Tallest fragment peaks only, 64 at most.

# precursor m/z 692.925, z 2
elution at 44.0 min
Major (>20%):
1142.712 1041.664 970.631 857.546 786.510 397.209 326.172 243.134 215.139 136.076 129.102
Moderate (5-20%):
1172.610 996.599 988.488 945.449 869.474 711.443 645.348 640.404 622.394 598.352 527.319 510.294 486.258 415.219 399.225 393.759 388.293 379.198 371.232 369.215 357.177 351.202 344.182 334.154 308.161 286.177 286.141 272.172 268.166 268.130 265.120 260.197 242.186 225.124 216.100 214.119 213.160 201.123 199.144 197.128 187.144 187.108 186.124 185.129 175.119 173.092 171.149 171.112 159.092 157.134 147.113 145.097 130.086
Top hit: EITALAPSTIKIK
Reliability: 0.50
Not ruled out: EITALAPSTLKIK [0.50]
The sequence fits with Ile and with Leu.
Neutral mass: 1383.835 Da
Assignments (best match): 786.510 -> y7, 857.546 -> y8, 215.139 -> a2, 1142.712 -> y11, 397.209 -> b4-H2O, 129.102 -> y1-H2O, 326.172 -> b3-H2O, 970.631 -> y9, 1041.664 -> y10, 243.134 -> b2, 415.219 -> b4, 147.113 -> y1, 388.293 -> y3, 640.404 -> internal-PSTIKI, 527.319 -> internal-PSTIK, 173.092 -> internal-TA, 286.177 -> internal-ITA, 344.182 -> b3, 260.197 -> y2, 268.166 -> internal-ITA-H2O, 225.124 -> b2-H2O, 399.225 -> internal-PSTI, 130.086 -> y1-NH3, 393.759 -> y7 2+, 185.129 -> internal-AL, 268.130 -> internal-PST-H2O, 510.294 -> b5-H2O, 157.134 -> internal-AL-CO, 369.215 -> internal-LAPS, 357.177 -> internal-APST, 145.097 -> internal-TA-CO, 286.141 -> internal-PST, 242.186 -> y2-H2O

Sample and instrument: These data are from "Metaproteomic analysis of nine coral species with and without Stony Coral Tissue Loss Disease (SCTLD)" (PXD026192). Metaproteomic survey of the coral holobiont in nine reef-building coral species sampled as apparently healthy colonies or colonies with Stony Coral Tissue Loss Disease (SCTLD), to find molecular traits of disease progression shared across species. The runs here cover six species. Sample conditions: organism: Pseudodiploria strigosa; material: coral nubbin (tissue with skeleton). Protease: trypsin. For these measurements the instrument was Orbitrap Fusion Lumos.